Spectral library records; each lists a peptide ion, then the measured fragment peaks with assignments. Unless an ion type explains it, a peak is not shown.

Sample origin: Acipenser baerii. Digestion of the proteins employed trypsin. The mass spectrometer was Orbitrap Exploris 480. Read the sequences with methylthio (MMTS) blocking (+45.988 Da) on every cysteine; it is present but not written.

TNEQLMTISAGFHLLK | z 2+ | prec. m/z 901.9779
(110.07, 73) <imm. H>, (120.08, 69) <imm. F>, (147.11, 40) <y1>, (216.10, 52) <b2>, (345.14, 37) <b3>, (398.22, 16) <internal-FHL>
(473.20, 26) <b4>, (510.34, 23) <y4>, (872.50, 76) <y8>, (985.58, 45) <y9>, (1086.64, 88) <y10>, (1217.67, 100) <y11>
Match probability: 99%

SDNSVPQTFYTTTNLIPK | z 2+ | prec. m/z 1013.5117
(120.08, 16) <imm. F>, (147.11, 15) <y1>, (244.16, 46) <y2>, (317.11, 11) <b3>, (386.13, 61) <b4-H2O>, (404.14, 23) <b4>
(485.20, 19) <b5-H2O>, (637.30, 10) <internal-PQTFY>, (738.35, 7) <internal-PQTFYT>, (887.53, 10) <y8>, (1050.58, 12) <y9>, (1197.65, 10) <y10>
(1298.71, 18) <y11>, (1523.81, 100) <y13>
Match probability: 99%

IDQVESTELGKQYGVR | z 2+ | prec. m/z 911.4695
(175.12, 58) <y1>, (229.12, 18) <b2>, (357.18, 54) <b3>, (494.27, 13) <y4>, (622.33, 16) <y5>, (797.41, 16) <y14 2+>
(807.45, 48) <y7>, (920.54, 33) <y8>, (1049.58, 26) <y9>, (1150.63, 35) <y10>, (1237.65, 85) <y11>, (1348.68, 17) <y12-H2O>
(1366.70, 100) <y12>, (1465.76, 36) <y13>, (1708.87, 22) <y15>
Match probability: 99%

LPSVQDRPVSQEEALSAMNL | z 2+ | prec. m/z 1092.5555
(211.14, 6) <b2>, (377.19, 8) <y3>, (796.43, 11) <b7>, (992.55, 15) <b9>, (1079.58, 6) <b10>, (1207.64, 9) <b11>
(1336.68, 11) <b12>, (1437.74, 8) <a13>, (1465.73, 56) <b13>, (1508.77, 17) <a14>, (1518.75, 16) <b14-H2O>, (1536.77, 100) <b14>
(1621.86, 18) <a15>, (1649.85, 28) <b15>, (1718.87, 35) <b16-H2O>, (1736.89, 11) <b16>, (1789.91, 11) <b17-H2O>, (1807.91, 5) <b17>
Match probability: 99%